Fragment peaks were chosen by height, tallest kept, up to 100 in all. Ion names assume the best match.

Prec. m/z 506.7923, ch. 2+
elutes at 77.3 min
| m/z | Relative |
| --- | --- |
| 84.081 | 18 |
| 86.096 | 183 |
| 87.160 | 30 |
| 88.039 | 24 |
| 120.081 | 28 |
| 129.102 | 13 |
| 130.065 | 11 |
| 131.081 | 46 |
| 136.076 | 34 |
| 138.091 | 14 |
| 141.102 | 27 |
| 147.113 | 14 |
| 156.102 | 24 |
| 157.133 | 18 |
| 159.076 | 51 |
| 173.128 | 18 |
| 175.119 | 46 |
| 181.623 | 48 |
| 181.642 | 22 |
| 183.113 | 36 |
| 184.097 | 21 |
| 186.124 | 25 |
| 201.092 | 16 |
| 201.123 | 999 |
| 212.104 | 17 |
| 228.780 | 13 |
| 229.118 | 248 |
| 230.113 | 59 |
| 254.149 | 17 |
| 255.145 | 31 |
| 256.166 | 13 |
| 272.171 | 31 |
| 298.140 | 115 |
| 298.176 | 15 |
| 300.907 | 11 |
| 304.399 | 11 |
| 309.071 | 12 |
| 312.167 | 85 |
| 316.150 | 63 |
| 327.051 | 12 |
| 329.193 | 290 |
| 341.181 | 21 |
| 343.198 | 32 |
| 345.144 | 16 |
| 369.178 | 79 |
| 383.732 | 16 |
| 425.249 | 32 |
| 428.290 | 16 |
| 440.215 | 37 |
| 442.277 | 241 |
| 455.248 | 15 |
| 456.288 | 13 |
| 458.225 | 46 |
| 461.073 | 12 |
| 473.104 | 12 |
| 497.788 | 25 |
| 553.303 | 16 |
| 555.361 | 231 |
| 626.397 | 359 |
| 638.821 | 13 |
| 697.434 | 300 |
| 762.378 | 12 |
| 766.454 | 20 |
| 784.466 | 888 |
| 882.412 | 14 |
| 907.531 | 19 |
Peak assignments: y1 +R = 175.119, y2 +P = 272.171, y3 +G = 329.193, y4 +L = 442.277, y5 +L = 555.361, y6 +A = 626.397, y7 +A = 697.434, y8 +S = 784.466, b2 +DL = 229.118, b3 +S = 316.150, b5 +AA = 458.225, y2-NH3 = 255.145, y3-NH3 = 312.167, y4-NH3 = 425.249, y8-H2O = 766.454, y8-H2O^2+ = 383.732, b3-H2O = 298.140, b4-H2O = 369.178, b5-H2O = 440.215, b6-H2O = 553.303, a1 = 88.039, a2 = 201.123, parent-H2O^2+ = 497.788, internal SA-CO = 131.081, internal SA = 159.076, internal SAA-H2O = 212.104, internal SAA = 230.113, internal AAL = 256.166, internal LSAA = 343.198, immonium L/I = 86.096
Proposed sequence: DLSAALLGPR 99%
Chemical formula: C44H77N13O14 | Cleavages seen: 8 of 9 | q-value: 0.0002

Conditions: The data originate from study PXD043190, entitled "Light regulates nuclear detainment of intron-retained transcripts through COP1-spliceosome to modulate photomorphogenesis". Sample: Arabidopsis thaliana. Recorded for this sample: genotype: DCS3 overexpression (HA tag); treatment: immunoprecipitation bait DCS3 (HA tag). Peptides were generated by digestion with trypsin. Measured on Orbitrap Fusion (HCD).